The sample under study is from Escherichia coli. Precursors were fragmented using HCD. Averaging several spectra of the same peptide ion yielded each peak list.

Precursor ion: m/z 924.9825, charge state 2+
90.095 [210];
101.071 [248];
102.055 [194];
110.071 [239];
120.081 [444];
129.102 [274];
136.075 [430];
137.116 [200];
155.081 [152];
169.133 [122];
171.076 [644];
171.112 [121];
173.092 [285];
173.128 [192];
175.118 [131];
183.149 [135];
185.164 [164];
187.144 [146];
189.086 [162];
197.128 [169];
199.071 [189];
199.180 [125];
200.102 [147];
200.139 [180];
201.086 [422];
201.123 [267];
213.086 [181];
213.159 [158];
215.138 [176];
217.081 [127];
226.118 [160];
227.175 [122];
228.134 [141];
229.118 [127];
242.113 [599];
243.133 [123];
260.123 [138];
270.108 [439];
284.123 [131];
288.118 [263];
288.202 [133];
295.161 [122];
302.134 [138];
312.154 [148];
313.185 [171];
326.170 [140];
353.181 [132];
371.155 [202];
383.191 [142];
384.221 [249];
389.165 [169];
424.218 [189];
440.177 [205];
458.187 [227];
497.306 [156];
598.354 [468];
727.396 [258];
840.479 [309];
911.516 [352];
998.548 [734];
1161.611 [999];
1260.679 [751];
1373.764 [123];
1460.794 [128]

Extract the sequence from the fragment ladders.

The 2+ precursor ion, m/z 924.9825, has neutral mass 1847.950 Da.

y series (read from the C-terminus; start 19.018, water plus a proton):
y? 313.185: +294.167 = a gap of unknown composition
y? 384.221: +71.036 = A
y? 497.306: +113.085 = L/I
y? 598.354: +101.048 = T
y? 727.396: +129.042 = E
y? 840.479: +113.083 = L/I
y? 911.516: +71.037 = A
y? 998.548: +87.032 = S
y? 1161.611: +163.063 = Y
y? 1260.679: +99.068 = V
y? 1373.764: +113.085 = L/I
y? 1460.794: +87.030 = S
Step from the final y ion to the whole peptide (MH+): 388.16 = a gap of unknown composition

b series, read from the N-terminus, starting from a proton (1.007):
b2 189.086: +188.079 = a gap that fits G + M, or S + T (order open)
b3 260.123: +71.037 = A
b4 389.165: +129.042 = E

Reading, N- to C-terminus: [gap 188.079]AESLVYSALETLA[gap 294.167] (unresolved stretches are given as masses). Any L could be I.

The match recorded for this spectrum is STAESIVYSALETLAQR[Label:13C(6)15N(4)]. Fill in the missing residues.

188.079: ST, 188.080 by calculation
294.167: QR[Label:13C(6)15N(4)], 294.168 by calculation
The whole peptide comes to 1847.950 Da, against 1847.950 measured.

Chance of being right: 99%
Annotation:
- 313.185: y2
- 384.221: y3
- 497.306: y4
- 598.354: y5
- 727.396: y6
- 840.479: y7
- 911.516: y8
- 998.548: y9
- 1161.611: y10
- 1260.679: y11
- 1373.764: y12
- 1460.794: y13
- 189.086: b2
- 260.123: b3
- 389.165: b4
- 171.076: b2-H2O
- 242.113: b3-H2O
- 371.155: b4-H2O
- 458.187: b5-H2O
- 155.081: int(TA-H2O)
- 173.092: int(TA)
- 173.128: int(SI-CO)
- 185.164: int(IV-CO)
- 187.144: int(TL-CO)
- 197.128: int(TL-H2O)
- 199.071: int(ES-H2O)
- 200.102: int(AQ)
- 201.086: int(AE)
- 201.123: int(SI)
- 213.159: int(IV)
- 215.138: int(TL)
- 217.081: int(ES)
- 243.133: int(LE)
- 270.108: int(AES-H2O)
- 284.123: int(TAE-H2O)
- 288.118: int(AES)
- 302.134: int(TAE)
- 101.071: Imm-Q
- 102.055: Imm-E
- 136.075: Imm-Y